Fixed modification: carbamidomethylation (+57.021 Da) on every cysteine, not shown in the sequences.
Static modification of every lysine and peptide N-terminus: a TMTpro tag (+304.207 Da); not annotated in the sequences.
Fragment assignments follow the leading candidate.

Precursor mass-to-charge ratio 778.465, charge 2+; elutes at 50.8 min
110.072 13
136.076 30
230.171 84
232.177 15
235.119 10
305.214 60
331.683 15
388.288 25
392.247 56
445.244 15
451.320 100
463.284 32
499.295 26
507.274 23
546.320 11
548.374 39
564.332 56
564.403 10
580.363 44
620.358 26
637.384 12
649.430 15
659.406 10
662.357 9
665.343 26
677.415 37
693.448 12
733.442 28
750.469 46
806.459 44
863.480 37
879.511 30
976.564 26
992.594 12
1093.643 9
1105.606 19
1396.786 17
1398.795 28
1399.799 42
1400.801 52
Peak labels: 305.214 intact tag; 392.247 b1; 451.320 y1; 463.284 b2; 546.320 b3-H2O; 564.332 b3; 580.363 y2; 659.406 b4-H2O; 677.415 b4; 693.448 y3; 733.442 y4-NH3; 750.469 y4; 806.459 b5; 863.480 b6; 879.511 y5; 976.564 b7; 992.594 y6; 1093.643 y7; 1105.606 b8
First choice: SATIEGIEK
Conf.: confident
Modifications: only the fixed ones; Explained intensity: 56%

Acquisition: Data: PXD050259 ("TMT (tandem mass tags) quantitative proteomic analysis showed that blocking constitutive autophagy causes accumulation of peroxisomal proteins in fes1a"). Organism of origin: Arabidopsis thaliana. Experimental condition: material: seedlings; medium: MS solid medium. Digestion was done with trypsin. Spectra from Q Exactive HF, fragmentation method HCD.